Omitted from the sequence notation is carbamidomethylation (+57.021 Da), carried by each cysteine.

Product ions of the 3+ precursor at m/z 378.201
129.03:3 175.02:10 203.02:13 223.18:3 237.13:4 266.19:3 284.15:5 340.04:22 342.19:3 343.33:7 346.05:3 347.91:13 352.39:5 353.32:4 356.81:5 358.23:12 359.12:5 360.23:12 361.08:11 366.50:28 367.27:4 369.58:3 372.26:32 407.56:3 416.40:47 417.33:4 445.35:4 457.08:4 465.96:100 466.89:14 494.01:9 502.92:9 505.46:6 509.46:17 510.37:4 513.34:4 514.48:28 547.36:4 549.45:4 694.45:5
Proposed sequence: DSVHFFRPK
Conf.: 99%
Elemental formula: C53H77N15O13
Explained intensity: 61%
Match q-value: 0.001
Taxon: Homo sapiens
Measured neutral mass: 1131.581 Da
Specificity: one end was not made by the enzyme
Order not shown by the fragments: F6-R7
Peak assignments: 175.02 = a2; 203.02 = b2; 284.15 = b3-H2O; 340.04 = y8+++; 347.91 = y5++; 358.23 = b6-H2O++; 372.26 = precursor-H2O+++; 416.40 = y6++; 445.35 = b7++; 465.96 = y7++; 494.01 = b8++; 509.46 = y8++; 547.36 = y4; 694.45 = y5

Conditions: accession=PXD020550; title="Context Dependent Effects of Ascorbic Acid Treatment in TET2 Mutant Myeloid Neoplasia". In terms of species, the sample is from Homo sapiens. TET2 band excised from SDS-PAGE gel, destained, in-gel digested; LC-MS/MS on LTQ Orbitrap Elite; searched in Proteome Discoverer for lysine acetylation, label-free quantification of peptide peak areas. For digestion, trypsin was used. Spectra from LTQ Orbitrap Elite, fragmentation method CID. Fragment m/z values are accurate only to about 0.5.